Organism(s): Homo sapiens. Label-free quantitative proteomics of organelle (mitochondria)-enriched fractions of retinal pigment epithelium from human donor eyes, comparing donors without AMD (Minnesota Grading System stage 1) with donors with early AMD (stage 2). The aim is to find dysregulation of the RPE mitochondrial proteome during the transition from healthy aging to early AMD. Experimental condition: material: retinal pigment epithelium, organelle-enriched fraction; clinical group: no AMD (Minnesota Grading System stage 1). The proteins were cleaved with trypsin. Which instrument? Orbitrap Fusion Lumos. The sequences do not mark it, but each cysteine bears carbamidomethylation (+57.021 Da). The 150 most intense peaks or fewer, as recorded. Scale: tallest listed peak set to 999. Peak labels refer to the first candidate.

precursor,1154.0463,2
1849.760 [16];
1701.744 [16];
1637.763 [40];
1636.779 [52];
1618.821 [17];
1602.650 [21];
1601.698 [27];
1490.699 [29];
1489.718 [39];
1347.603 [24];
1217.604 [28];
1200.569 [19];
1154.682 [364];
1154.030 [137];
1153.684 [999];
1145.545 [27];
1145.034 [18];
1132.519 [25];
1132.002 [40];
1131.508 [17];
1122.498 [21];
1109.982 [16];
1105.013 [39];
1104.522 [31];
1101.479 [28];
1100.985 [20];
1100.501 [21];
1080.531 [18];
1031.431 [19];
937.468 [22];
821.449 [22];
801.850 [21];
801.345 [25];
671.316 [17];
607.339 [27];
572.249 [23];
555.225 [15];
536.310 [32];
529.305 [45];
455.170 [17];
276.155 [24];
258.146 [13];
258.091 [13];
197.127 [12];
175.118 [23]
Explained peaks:
276.155	y2
536.310	y4
607.339	y5
821.449	y7
1080.531	y9
1217.604	y10
1489.718	y13
1636.779	y14
1104.522	y19(2+)
197.127	b2
572.249	b5
671.316	b6
1601.698	b14
801.345	b14(2+)
258.146	y2-H2O
1200.569	y10-NH3
555.225	b5-NH3
1145.034	prec-H2O(2+)
258.091	internal PC
801.850	b14(2+) 13C
1145.545	prec-H2O(2+) 13C
Candidates: {"VPCNTVFGSQHQMDVAFLEK": 0.99}
Modified residues: only the fixed ones | Molecular formula: C101H155N27O31S2 | Calculated monoisotopic mass: 2306.0824 Da | Explained intensity: 20% | Bond coverage: 12 of 19 | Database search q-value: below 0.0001 | From protein: Pyridoxal-dependent decarboxylase domain-containing protein 1 (PDXDC1, Q6P996) | Location: 204-223 | Protein's organism: Homo sapiens | Measured neutral mass: 2306.078 Da | Residues whose order the peaks leave open: C3-T5, G8-Q10, Q12-M13, F17-L18, E19-K20